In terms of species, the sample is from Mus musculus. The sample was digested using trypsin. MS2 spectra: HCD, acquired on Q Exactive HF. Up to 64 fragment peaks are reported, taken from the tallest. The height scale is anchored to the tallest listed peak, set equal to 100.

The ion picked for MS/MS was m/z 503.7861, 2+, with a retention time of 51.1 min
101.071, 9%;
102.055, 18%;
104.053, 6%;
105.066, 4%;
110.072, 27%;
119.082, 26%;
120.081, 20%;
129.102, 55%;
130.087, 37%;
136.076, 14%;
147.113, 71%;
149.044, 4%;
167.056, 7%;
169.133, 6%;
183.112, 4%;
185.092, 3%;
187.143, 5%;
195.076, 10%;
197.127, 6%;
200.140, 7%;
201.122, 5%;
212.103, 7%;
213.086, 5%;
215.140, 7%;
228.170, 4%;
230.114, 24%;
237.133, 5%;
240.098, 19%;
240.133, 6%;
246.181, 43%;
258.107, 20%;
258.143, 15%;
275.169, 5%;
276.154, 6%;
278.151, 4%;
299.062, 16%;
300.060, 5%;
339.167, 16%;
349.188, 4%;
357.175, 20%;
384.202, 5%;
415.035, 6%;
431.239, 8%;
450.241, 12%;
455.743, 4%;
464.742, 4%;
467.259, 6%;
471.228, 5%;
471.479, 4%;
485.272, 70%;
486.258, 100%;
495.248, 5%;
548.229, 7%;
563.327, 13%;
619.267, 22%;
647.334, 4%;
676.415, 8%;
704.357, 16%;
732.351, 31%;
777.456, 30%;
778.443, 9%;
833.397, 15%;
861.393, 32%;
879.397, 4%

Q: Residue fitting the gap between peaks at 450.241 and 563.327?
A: Observed 113.086, residue mass 113.084, matched to leucine or isoleucine (L/I).

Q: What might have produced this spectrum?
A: TQTIITAMK - 99%

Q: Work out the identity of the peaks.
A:
  101.071 Q immonium
  104.053 M immonium
  129.102 y1-H2O
  130.087 y1-NH3
  147.113 y1
  212.103 b2-H2O
  213.086 b2-NH3
  230.114 b2
  278.151 y2
  349.188 y3
  450.241 y4
  563.327 y5
  676.415 y6
  777.456 y7

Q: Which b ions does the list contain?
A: b2.

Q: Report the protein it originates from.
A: Protein unc-13 homolog C (Unc13c, Q8K0T7), residues 1160 to 1168.